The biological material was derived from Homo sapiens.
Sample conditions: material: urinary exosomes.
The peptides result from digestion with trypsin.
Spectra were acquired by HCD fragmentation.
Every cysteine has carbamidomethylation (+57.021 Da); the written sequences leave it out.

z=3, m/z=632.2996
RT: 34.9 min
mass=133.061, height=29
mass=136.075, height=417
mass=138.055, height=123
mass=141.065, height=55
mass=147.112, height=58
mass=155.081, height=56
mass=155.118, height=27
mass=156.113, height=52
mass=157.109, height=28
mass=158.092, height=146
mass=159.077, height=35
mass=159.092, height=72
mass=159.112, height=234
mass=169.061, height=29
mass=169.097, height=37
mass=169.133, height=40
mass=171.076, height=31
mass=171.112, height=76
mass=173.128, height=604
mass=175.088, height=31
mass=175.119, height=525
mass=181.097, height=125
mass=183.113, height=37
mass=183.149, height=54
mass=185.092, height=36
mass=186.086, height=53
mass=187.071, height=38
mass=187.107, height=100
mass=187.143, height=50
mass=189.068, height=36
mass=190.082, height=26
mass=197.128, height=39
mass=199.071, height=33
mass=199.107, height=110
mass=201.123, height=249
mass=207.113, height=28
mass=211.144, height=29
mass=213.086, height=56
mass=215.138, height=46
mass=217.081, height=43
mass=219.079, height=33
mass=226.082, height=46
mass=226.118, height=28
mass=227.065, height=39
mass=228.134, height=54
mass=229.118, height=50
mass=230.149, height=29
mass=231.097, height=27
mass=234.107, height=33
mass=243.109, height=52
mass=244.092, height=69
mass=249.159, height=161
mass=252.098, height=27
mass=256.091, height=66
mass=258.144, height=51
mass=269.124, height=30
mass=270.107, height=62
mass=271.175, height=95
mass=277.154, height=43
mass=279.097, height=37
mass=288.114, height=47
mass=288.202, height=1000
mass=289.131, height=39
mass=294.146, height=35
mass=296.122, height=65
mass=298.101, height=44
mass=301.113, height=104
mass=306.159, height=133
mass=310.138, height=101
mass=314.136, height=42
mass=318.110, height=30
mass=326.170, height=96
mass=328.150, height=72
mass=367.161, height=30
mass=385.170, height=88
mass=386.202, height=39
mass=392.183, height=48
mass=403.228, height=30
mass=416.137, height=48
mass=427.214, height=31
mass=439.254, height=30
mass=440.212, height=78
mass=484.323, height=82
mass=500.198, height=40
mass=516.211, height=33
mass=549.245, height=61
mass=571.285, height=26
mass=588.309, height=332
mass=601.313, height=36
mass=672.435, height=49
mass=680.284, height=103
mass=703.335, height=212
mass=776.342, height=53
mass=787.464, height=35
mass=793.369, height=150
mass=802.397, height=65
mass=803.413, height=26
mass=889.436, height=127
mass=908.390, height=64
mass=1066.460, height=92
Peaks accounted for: 136.075 [imm. Y]; 157.109 [y1-H2O]; 158.092 [y1-NH3]; 175.119 [y1]; 249.159 [a2]; 271.175 [y2-NH3]; 277.154 [b2]; 288.202 [y2]; 296.122 [internal DPT-H2O]; 301.113 [internal DGQ]; 310.138 [internal PTE-H2O]; 314.136 [internal DPT]; 318.110 [internal EGM]; 328.150 [internal PTE]; 385.170 [internal PTEG]; 386.202 [y3-NH3]; 392.183 [b3]; 403.228 [y3]; 416.137 [internal DGQD]; 516.211 [internal PTEGM]; 571.285 [y5-NH3]; 588.309 [y5]; 703.335 [y6]; 776.342 [b7]; 802.397 [y7]; 889.436 [y8]
Leading candidate: LYDPTEGMVSVDGQDIR
How sure: high
Not ruled out: n/a
Elemental formula: C80H127N21O30S
Precursor error: -0.5 ppm
Share of listed intensity explained: 45%
Bond coverage: 10 of 16
Source protein: ATP-dependent translocase ABCB1 (ABCB1, P08183)
Residues: 443-459
Taxon: Homo sapiens